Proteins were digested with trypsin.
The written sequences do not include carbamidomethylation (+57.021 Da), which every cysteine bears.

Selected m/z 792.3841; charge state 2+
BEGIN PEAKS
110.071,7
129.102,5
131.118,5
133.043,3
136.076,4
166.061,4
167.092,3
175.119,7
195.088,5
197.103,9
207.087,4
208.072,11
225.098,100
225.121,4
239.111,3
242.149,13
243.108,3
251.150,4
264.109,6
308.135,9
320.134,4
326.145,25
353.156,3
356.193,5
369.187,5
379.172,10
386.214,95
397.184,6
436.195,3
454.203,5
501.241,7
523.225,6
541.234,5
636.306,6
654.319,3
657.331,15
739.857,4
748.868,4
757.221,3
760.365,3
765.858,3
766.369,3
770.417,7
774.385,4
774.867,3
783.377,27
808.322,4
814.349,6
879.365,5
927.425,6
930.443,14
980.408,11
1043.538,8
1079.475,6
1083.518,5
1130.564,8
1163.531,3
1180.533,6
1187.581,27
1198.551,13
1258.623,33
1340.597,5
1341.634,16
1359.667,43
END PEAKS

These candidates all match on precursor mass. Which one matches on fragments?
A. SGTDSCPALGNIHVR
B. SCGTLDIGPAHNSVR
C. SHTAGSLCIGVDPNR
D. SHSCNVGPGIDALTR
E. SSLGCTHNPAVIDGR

C, SHTAGSLCIGVDPNR. b and y ions with a match: 2 for A, 2 for B, 22 for C, 4 for D and 2 for E.

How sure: confident, 99%
Interpreted peaks:
- Imm-H, 110.071
- Imm-C(cam), 133.043
- y1, 175.119
- a2, 197.103
- b2-18, 207.087
- b2, 225.098
- internal HT, 239.111
- b3-18, 308.135
- b3, 326.145
- y3-17, 369.187
- b4-18, 379.172
- y3, 386.214
- b4, 397.184
- b5-18, 436.195
- b5, 454.203
- y4, 501.241
- b6-18, 523.225
- b6, 541.234
- b7-18, 636.306
- b7, 654.319
- y6, 657.331
- y14-18^2+, 739.857
- y14^2+, 748.868
- y7, 770.417
- p-18^2+, 783.377
- b8, 814.349
- b9, 927.425
- y8, 930.443
- y9, 1043.538
- b11, 1083.518
- y10, 1130.564
- b12-18, 1180.533
- y11, 1187.581
- b12, 1198.551
- y12, 1258.623
- y13, 1359.667
Likely also present: IQNFVTACQNGDSK, 2+, precursor 791.37. Ions: b2 242.149, b3 356.193, y7 808.322, y8 879.365, y9 980.408, y10 1079.475, y12 1340.597